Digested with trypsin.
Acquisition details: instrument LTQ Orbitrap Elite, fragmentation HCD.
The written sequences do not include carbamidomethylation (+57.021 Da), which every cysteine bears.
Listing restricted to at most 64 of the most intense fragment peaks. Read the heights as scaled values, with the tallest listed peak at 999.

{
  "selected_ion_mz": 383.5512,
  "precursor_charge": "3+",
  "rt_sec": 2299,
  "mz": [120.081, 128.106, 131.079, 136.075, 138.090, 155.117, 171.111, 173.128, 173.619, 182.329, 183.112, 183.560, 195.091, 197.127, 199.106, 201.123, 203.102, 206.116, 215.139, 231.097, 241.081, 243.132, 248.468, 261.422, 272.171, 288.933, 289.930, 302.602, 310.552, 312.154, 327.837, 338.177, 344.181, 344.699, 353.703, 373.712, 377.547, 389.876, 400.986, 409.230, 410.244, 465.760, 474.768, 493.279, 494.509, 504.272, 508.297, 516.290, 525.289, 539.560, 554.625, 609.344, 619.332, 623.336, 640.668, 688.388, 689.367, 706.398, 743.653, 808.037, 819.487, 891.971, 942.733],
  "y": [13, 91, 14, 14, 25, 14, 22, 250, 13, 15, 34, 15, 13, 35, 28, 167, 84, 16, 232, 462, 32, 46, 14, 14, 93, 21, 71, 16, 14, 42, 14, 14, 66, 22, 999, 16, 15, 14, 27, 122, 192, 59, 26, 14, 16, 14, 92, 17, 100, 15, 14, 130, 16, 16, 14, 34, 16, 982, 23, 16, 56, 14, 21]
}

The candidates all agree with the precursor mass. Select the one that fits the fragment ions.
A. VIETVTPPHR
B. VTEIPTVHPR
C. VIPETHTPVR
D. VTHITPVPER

Selected: B, VTEIPTVHPR.

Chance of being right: 0.99
Assignments: 171.111 -> PT-CO internal | 173.128 -> a2 | 183.112 -> b2-H2O | 199.106 -> PT internal | 201.123 -> b2 | 203.102 -> TE-CO internal | 215.139 -> EI-CO internal | 231.097 -> TE internal | 243.132 -> EI internal | 272.171 -> y2 | 312.154 -> b3-H2O | 344.181 -> TEI internal | 344.699 -> y6-H2O²⁺ | 353.703 -> y6²⁺ | 377.547 -> p-H2O³⁺ | 409.230 -> y3 | 410.244 -> y7²⁺ | 465.760 -> y8-H2O²⁺ | 474.768 -> y8²⁺ | 508.297 -> y4 | 525.289 -> y9²⁺ | 609.344 -> y5 | 623.336 -> b6-H2O | 688.388 -> y6-H2O | 689.367 -> y6-NH3 | 706.398 -> y6 | 819.487 -> y7